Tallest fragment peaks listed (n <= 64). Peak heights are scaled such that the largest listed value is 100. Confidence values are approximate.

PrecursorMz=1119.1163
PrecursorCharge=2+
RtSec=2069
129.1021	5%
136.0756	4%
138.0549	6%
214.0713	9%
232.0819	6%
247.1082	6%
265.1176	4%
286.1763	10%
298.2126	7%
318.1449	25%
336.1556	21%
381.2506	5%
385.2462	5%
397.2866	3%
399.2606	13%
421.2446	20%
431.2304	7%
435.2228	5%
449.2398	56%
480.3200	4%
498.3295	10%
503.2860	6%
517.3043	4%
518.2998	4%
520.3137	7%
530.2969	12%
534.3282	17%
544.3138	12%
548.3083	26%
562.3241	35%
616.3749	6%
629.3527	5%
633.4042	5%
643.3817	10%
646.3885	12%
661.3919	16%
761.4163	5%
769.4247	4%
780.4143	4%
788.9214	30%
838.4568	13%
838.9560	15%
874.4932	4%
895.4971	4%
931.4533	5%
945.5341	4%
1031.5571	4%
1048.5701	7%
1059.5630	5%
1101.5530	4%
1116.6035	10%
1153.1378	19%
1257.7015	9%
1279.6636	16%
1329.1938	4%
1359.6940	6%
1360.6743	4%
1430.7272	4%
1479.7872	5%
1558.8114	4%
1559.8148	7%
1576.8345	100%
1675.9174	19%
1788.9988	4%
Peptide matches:
* YTALIVPSIYGNALDKNSVAK (0.99)
Modified residues: none
Elemental formula: C102H165N25O31
Calculated mass: 2236.2103 Da
Backbone bonds with an ion: 14 of 20
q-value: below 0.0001
Protein: Peptidase M14 carboxypeptidase A (Celly_0132, F0RG07)
Position in protein: 651-671
Measured neutral mass: 2236.218 Da
Assignments: 1576.8345 (y15); 449.2398 (b4); 562.3241 (b5); 788.9214 (y15++); 318.1449 (b3-H2O); 336.1556 (b3); 421.2446 (a4); 1675.9174 (y16); 534.3282 (a5); 661.3919 (b6); 1279.6636 (y12); 838.9560 (y16++ M+1); 838.4568 (y16++); 399.2606 (int(TALI)); 544.3138 (b5-H2O); 646.3885 (y6); 530.2969 (y10++); 1116.6035 (y11); 643.3817 (b6-H2O); 286.1763 (int(TAL)); 298.2126 (int(ALI)); 1559.8148 (y15-NH3); 431.2304 (b4-H2O); 247.1082 (b2-H2O); 761.4163 (y7); 129.1021 (y1-H2O); 1479.7872 (y14); 1558.8114 (y15-H2O); 1788.9988 (y17); 874.4932 (y8); 518.2998 (y5); 945.5341 (y9); 265.1176 (b2); 780.4143 (y15-NH3++); 136.0756 (imm(Y))

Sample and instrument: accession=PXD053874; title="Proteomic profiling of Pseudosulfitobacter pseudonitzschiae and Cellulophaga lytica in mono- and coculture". The study's record names Cellulophaga lytica and Pseudosulfitobacter pseudonitzschiae. Conditions of this sample: material: cells from agar colonies; medium: RMAR agar (1.2% agar). Proteins were digested with trypsin. Acquired on Orbitrap Exploris 480 with HCD.